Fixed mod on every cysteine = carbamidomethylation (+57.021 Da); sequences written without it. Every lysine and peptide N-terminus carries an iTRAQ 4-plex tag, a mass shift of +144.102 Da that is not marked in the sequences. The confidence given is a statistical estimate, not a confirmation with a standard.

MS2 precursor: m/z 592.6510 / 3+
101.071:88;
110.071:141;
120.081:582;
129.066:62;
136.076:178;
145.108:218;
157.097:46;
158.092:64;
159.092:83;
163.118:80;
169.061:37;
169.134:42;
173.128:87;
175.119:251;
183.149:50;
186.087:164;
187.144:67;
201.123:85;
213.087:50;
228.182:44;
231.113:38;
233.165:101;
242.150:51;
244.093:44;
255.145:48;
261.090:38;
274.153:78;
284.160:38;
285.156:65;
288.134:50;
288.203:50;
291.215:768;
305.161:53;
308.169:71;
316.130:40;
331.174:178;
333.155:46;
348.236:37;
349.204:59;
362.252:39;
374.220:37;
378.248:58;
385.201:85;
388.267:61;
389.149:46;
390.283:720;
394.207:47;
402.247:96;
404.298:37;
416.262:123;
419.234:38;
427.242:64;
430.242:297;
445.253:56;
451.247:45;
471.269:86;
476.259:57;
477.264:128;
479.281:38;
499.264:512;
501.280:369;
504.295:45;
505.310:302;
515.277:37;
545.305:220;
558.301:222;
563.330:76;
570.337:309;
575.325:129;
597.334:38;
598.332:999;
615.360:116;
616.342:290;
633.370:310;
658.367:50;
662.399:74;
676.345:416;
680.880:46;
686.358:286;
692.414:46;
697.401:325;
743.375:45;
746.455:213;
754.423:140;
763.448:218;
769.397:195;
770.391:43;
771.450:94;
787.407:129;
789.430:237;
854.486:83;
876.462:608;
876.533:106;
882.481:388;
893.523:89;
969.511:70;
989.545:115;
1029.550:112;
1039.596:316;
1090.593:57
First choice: GEVAGQTLSLMEQLR
Certainty: 0.99
PTMs: only the fixed ones; Molecular formula: C72[13C]3H130N21[15N]O25S; Calculated mass: 1774.9369 Da; Mass error: -3.2 ppm; Bond coverage: 13 of 14; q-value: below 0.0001; From protein: Glutamine--tRNA ligase (Qars1, Q8BML9); Residues: 211-225; Species: Mus musculus; Order not fixed by the main ion series: G1-E2
Annotation: {"101.071": "imm(Q)", "145.108": "intact tag", "158.092": "y1-17", "175.119": "y1", "288.203": "y2", "331.174": "b2", "389.149": "internal MEQ", "402.247": "a3", "416.262": "y3", "430.242": "b3", "501.280": "b4", "545.305": "y4", "558.301": "b5", "658.367": "a6", "676.345": "y5", "686.358": "b6", "769.397": "b7-18", "787.407": "b7", "789.430": "y6", "876.462": "y7", "882.481": "b8-18", "969.511": "b9-18", "989.545": "y8", "1090.593": "y9"}

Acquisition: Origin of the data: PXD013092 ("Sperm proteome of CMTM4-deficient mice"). Derived from Mus musculus. Peptides were generated by digestion with trypsin. Which instrument? Q Exactive.